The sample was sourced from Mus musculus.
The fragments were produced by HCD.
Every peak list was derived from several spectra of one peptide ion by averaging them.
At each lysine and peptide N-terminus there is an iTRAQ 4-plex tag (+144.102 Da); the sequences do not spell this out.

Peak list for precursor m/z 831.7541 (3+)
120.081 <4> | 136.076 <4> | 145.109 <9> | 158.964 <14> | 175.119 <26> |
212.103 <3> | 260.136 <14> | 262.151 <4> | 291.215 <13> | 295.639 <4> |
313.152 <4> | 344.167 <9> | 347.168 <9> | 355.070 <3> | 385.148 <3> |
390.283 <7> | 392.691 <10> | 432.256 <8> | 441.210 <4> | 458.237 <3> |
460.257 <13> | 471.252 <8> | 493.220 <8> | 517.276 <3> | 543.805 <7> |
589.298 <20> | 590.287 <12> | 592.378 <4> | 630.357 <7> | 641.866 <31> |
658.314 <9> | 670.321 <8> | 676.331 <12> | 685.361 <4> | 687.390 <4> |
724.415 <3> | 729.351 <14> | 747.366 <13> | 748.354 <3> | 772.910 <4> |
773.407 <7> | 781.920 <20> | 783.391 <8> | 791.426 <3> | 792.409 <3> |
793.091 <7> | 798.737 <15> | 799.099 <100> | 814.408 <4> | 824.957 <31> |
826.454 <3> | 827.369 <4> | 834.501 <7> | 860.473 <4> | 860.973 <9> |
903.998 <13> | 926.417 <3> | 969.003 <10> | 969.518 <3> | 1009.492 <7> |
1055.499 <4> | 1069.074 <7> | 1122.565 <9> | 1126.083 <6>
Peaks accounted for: 145.109 [cleaved tag], 175.119 [y1], 260.136 [b1], 347.168 [b2], 432.256 [a3], 441.210 [y4-NH3], 458.237 [y4], 460.257 [b3], 543.805 [y8++], 589.298 [b4], 641.866 [y10++], 658.314 [b5-H2O], 676.331 [b5], 685.361 [y6], 729.351 [b6-H2O], 747.366 [b6], 772.910 [y12-H2O++], 773.407 [y12-H2O++ isotope], 799.099 [p-H3PO4+++], 814.408 [y7], 824.957 [y14-H3PO4++], 860.473 [y15-H3PO4++], 903.998 [y16-H3PO4++], 969.518 [b16-H3PO4++]
Assignment: DSLESAPSLS(+79.97)PVKELNAPDR
Assignment confidence: 80%
Runners-up: DSLESAPS(+79.97)LSPVKELNAPDR - 20%
The peaks do not settle the modification site.
Protein match: Centrosome-associated protein 350 (Cep350, E9Q309)